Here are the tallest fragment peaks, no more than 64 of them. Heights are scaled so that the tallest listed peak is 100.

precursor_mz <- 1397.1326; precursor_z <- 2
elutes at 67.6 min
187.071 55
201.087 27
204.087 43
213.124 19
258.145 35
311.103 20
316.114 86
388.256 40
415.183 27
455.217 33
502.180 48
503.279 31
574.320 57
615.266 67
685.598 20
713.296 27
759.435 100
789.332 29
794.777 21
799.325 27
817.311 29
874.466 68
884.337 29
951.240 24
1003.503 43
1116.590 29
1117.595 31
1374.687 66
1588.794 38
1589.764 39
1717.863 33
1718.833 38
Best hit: N(+0.98)AEADLDSMQETIEELEDGKADLQK
Assignment confidence: very strong
PTMs: deamidation on N1; Calculated monoisotopic mass: 2792.2546 Da; Error: -1.4 ppm; Intensity explained: 75%; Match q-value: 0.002; Observed mass: 2792.251 Da
Peaks accounted for: 187.071 = b2, 201.087 = internal AE, 258.145 = y2-NH3, 316.114 = b3, 388.256 = y3, 415.183 = internal ADLD, 502.180 = b5, 503.279 = y4, 574.320 = y5, 615.266 = b6, 759.435 = y7, 789.332 = a8, 799.325 = b8-H2O, 817.311 = b8, 874.466 = y8, 1003.503 = y9, 1116.590 = y10, 1117.595 = y10 isotope, 1374.687 = y12, 1588.794 = y14, 1717.863 = y15

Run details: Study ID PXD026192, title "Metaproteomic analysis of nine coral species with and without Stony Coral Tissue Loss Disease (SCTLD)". Recorded for this sample: organism: Pseudodiploria clivosa; material: coral nubbin (tissue with skeleton). Cleaved with trypsin. The experiment used Orbitrap Fusion Lumos as its mass spectrometer.